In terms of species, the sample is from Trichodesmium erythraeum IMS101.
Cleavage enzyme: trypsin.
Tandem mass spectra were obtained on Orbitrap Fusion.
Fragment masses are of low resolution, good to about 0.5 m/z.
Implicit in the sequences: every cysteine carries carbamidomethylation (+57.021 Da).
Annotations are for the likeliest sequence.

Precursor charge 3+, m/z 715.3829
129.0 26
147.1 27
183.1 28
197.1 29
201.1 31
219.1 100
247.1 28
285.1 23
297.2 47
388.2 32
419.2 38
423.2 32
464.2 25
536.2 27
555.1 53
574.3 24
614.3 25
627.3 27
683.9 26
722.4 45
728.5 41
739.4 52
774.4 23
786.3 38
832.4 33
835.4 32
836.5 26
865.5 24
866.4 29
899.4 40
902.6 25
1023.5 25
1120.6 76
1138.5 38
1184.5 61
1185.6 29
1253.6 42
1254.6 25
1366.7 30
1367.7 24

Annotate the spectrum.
[(555.1, "y16(3+)"), (1253.6, "y12"), (728.5, "y7"), (1138.5, "y11"), (832.4, "y16(2+)"), (388.2, "y4"), (1366.7, "y13"), (197.1, "a2"), (627.3, "y12(2+)"), (147.1, "y1"), (683.9, "y13(2+)"), (129.0, "y1-H2O"), (1254.6, "y12 isotope"), (1023.5, "y10"), (614.3, "y6"), (464.2, "b5-H2O"), (574.3, "y17(3+)"), (1367.7, "y13 isotope"), (865.5, "y8"), (774.4, "y15-H2O(2+)")]

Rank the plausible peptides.
[Gln->pyro-Glu]-QILSGPAQLDDGTHNLLGALK
Conf.: 99%

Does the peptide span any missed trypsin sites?
Zero.

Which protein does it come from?
IMP dehydrogenase subunit (Tery_3306, Q10ZB2), residues 157 to 177.

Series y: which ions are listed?
y1, y4, y6, y7, y8, y10, y11, y12, y13, y16 and y17.